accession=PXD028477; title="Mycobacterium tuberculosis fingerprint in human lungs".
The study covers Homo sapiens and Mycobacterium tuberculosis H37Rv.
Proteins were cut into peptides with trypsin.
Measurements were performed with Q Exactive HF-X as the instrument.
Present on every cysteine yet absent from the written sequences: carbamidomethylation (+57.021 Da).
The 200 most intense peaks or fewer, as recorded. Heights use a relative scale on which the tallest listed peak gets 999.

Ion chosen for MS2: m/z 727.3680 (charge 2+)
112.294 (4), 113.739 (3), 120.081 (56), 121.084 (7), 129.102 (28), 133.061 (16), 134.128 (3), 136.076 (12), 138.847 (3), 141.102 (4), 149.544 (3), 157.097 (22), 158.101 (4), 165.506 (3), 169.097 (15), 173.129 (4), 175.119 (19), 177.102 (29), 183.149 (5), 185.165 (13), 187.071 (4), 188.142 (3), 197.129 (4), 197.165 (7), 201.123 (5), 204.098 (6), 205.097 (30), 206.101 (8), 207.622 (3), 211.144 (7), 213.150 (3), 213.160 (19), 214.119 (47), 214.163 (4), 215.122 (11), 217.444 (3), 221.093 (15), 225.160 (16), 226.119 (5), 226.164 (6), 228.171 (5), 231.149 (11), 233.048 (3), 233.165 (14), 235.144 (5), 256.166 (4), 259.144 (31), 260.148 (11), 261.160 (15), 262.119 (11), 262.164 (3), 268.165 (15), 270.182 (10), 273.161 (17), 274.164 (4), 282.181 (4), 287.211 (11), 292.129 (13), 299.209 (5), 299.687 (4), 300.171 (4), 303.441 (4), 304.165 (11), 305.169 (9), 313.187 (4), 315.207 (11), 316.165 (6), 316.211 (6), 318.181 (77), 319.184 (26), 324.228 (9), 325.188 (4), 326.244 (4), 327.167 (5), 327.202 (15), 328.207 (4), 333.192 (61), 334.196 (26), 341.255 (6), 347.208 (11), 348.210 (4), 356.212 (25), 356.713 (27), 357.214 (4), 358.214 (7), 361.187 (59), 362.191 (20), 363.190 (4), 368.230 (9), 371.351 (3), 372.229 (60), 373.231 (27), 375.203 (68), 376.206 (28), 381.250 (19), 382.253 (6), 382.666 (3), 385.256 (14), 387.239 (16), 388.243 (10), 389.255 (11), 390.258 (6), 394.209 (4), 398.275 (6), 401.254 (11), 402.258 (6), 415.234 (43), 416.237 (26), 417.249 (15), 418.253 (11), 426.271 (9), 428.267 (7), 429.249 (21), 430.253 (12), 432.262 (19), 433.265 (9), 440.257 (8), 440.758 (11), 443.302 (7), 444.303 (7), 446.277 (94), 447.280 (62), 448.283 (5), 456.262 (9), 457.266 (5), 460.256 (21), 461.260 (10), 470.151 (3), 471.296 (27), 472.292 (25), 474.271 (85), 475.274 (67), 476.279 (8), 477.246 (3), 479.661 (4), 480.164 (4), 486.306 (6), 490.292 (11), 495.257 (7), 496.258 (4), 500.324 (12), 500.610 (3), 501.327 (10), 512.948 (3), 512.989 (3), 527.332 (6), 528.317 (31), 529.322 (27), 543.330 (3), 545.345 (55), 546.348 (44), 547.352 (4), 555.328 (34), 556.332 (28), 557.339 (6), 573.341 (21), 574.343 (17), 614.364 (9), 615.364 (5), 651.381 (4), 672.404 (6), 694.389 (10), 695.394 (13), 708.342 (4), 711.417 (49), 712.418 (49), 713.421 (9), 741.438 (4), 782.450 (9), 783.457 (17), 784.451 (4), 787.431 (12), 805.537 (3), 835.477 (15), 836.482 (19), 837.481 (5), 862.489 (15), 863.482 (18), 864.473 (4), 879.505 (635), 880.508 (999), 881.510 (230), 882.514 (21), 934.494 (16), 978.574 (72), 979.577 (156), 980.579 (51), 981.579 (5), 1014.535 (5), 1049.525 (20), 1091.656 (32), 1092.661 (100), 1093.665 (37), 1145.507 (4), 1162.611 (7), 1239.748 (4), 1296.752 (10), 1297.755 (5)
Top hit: YGALDFDTVPLSR
Certainty: fairly confident
Calculated monoisotopic mass: 1452.7249 Da
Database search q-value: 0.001
Stretches of unproven order: Y1-G2, T8-V9, P10-S12
Fragment annotation: 120.081 -> immonium F | 472.292 -> y4 | 1049.525 -> y9 | 175.119 -> y1 | 934.494 -> y8 | 221.093 -> b2 | 292.129 -> b3 | 136.076 -> immonium Y | 787.431 -> y7 | 121.084 -> immonium F M+1 | 1162.611 -> y10 | 672.404 -> y6
Probably co-isolated: GVGFLVPAPGATPIR, 2+, precursor 726.42. Ions: 157.097 -> b2 | 214.119 -> b3 | 361.187 -> b4 | 385.256 -> y3 | 474.271 -> b5 | 486.306 -> y4 | 557.339 -> y5 | 573.341 -> b6 | 614.364 -> y6 | 711.417 -> y7 | 782.450 -> y8 | 879.505 -> y9 | 978.574 -> y10 | 1091.656 -> y11